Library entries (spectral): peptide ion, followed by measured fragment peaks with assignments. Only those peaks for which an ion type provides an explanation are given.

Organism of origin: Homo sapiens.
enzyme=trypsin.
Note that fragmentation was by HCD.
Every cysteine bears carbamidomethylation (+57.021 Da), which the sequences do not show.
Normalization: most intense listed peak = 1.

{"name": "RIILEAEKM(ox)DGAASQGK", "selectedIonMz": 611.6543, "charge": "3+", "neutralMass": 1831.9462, "data": {"101.071": [0.110, "Q immonium"], "129.102": [0.991, "y1-H2O"], "147.113": [0.245, "y1"], "204.135": [0.290, "y2"], "315.170": [0.136, "y3-NH3"], "383.284": [0.195, "b3"], "419.229": [0.189, "y4"], "473.243": [0.106, "y5-NH3"], "490.268": [0.172, "y5"], "496.366": [0.156, "b4"], "504.755": [0.172, "y10++"], "561.306": [0.178, "y6"], "590.325": [0.757, "precursor-CH4SO+++"], "590.659": [1.000, "precursor-CH4SO+++ isotope"], "605.667": [0.103, "precursor-H2O+++"], "605.998": [0.192, "precursor-NH3+++"], "618.317": [0.342, "y7"], "625.409": [0.349, "b5"], "696.460": [0.240, "b6"], "825.484": [0.782, "b7"]}}
Confidence: very strong

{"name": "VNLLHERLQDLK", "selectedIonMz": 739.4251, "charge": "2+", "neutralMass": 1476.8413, "data": {"101.071": [0.044, "Q immonium"], "102.055": [0.062, "E immonium"], "110.072": [0.094, "H immonium"], "129.102": [0.230, "y1-H2O"], "130.086": [0.129, "y1-NH3"], "147.113": [0.447, "y1"], "186.125": [0.088, "a2"], "197.092": [0.070, "b2-NH3"], "214.119": [1.000, "b2"], "228.134": [0.043, "NL internal"], "260.197": [0.590, "y2"], "299.206": [0.066, "a3"], "327.202": [0.549, "b3"], "375.225": [0.124, "y3"], "503.284": [0.104, "y4"], "510.785": [0.057, "y8-H2O++"], "519.791": [0.163, "y8++"], "552.322": [0.056, "b9++"], "567.323": [0.039, "y9-H2O++"], "576.336": [0.116, "y9++"], "577.349": [0.072, "b5"], "609.833": [0.676, "b10++"], "632.873": [0.187, "y10++"], "666.377": [0.295, "b11++"], "689.895": [0.378, "y11++"], "730.424": [0.210, "precursor-H2O++"], "730.918": [0.453, "precursor-NH3++"], "772.472": [0.102, "y6"], "862.495": [0.059, "b7"], "884.486": [0.075, "y7-NH3"], "901.510": [0.352, "y7"], "947.581": [0.070, "a8"], "975.577": [0.074, "b8"], "1020.568": [0.081, "y8-H2O"], "1021.546": [0.087, "y8-NH3"], "1038.568": [0.849, "y8"], "1103.641": [0.160, "b9"], "1151.653": [0.368, "y9"], "1201.648": [0.071, "b10-NH3"], "1218.660": [0.684, "b10"], "1264.737": [0.158, "y10"], "1331.754": [0.096, "b11"], "1378.793": [0.061, "y11"]}}
Confidence: very strong

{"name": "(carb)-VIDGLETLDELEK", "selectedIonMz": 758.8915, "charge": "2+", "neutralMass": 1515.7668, "data": {"129.102": [0.152, "y1-H2O"], "130.086": [0.203, "y1-NH3"], "143.082": [0.938, "b1"], "147.113": [0.537, "y1"], "201.124": [0.101, "ID-CO internal"], "215.139": [0.090, "TL internal"], "229.118": [0.263, "ID internal"], "243.135": [0.188, "LE internal"], "245.077": [0.174, "DE internal"], "256.166": [0.479, "b2"], "258.145": [0.320, "y2-H2O"], "276.156": [0.344, "y2"], "286.140": [1.000, "IDG internal"], "326.172": [0.087, "LET-H2O internal"], "330.167": [0.109, "TLD internal"], "344.181": [0.092, "LET internal"], "358.162": [0.299, "LDE internal"], "371.192": [0.272, "b3"], "371.230": [0.159, "y3-H2O"], "389.239": [0.423, "y3"], "415.183": [0.212, "DGLE internal"], "428.214": [0.741, "b4"], "459.210": [0.283, "ETLD internal"], "487.206": [0.061, "DELE internal"], "500.271": [0.319, "y4-H2O"], "518.283": [0.383, "y4"], "541.301": [0.119, "b5"], "633.310": [0.584, "y5"], "670.342": [0.062, "b6"], "746.392": [0.286, "y6"], "829.431": [0.092, "y7-H2O"], "847.440": [0.709, "y7"], "958.472": [0.349, "y8-H2O"], "976.485": [0.709, "y8"], "1089.576": [0.176, "y9"], "1128.583": [0.117, "y10-H2O"], "1146.590": [0.615, "y10"], "1243.601": [0.265, "y11-H2O"], "1261.615": [0.768, "y11"], "1374.694": [0.273, "y12"]}}
Confidence: very strong